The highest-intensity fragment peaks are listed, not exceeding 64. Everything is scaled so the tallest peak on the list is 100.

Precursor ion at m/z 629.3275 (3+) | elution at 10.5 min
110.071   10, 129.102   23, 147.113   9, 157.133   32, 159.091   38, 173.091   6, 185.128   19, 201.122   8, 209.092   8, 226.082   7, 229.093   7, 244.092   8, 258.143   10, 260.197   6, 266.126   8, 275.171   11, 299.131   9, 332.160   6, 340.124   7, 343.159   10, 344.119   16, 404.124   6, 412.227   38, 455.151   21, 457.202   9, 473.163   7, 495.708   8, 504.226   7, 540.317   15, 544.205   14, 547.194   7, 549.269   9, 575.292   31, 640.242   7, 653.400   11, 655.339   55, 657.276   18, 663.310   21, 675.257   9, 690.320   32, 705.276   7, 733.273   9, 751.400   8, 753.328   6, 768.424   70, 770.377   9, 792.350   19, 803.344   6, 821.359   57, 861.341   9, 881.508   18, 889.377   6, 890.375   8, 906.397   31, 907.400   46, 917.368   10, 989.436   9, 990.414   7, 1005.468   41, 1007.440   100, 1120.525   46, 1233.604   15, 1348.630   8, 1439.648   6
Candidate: DLKPSNLLVNENC[Carbamidomethyl]ELK
Reliability: 0.99
Modifications: carbamidomethylation on C13 | Molecular formula: C80H136N22O28S | Calculated monoisotopic mass: 1884.9615 Da | Precursor mass error: -0.4 ppm | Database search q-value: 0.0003 | Measured neutral mass: 1884.961 Da
Matched peaks: 129.102 y1-H2O; 147.113 y1; 201.122 a2; 260.197 y2; 332.160 y5 2+; 343.159 internal VNE; 404.124 internal ENC[Carbamidomethyl]; 457.202 internal VNEN; 549.269 y4; 655.339 b6; 663.310 y5; 751.400 b7-NH3; 768.424 b7; 792.350 y6; 881.508 b8; 889.377 y7-NH3; 906.397 y7; 1005.468 y8

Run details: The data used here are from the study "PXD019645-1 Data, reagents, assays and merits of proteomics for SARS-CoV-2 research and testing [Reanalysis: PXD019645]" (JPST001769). The peptides come from proteins digested with trypsin. Run on Orbitrap Fusion Lumos.